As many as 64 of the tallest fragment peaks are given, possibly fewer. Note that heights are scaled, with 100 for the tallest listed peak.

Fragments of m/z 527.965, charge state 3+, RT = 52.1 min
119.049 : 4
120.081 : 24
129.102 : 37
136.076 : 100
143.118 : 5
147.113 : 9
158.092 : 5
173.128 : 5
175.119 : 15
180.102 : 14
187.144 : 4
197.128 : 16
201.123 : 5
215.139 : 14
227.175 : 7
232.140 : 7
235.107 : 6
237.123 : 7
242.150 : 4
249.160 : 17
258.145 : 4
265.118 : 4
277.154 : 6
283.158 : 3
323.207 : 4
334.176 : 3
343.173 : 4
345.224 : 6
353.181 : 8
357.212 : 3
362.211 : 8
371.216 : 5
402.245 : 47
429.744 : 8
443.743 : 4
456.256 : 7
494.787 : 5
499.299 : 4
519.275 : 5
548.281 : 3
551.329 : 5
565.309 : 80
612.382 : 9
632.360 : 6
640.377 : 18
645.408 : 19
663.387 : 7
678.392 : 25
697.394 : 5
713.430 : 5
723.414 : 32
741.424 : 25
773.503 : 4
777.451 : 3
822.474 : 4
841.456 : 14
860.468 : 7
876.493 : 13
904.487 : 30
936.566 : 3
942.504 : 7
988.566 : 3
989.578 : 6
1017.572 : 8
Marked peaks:
175.119,y(1)
232.140,y(2)
345.224,y(3)
402.245,y(4)
565.309,y(5)
283.158,y(5)++
678.392,y(6)
841.456,y(7)
942.504,y(8)
343.173,b(3)
456.256,b(4)
640.377,b(6)
741.424,b(7)
371.216,b(7)++
904.487,b(8)
1017.572,b(9)
158.092,y(1)-NH3
548.281,y(5)-NH3
723.414,b(7)-H2O
362.211,b(7)-H2O++
443.743,b(8)-H2O++
612.382,a(6)
713.430,a(7)
876.493,a(8)
989.578,a(9)
187.144,internal-LT-CO
197.128,internal-LT-H2O
215.139,internal-LT
237.123,internal-TY-CO
249.160,internal-YI-CO
265.118,internal-TY
277.154,internal-YI
334.176,internal-IYG
136.076,imm Y
Call: RGEIALTYIYGIGR - 0.99
Modified residues: none
Calculated mass: 1580.8675 Da
Bonds covered: 10 of 13
Measured neutral mass: 1580.873 Da

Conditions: The peptides result from digestion with trypsin. The spectra were recorded on Q Exactive HF.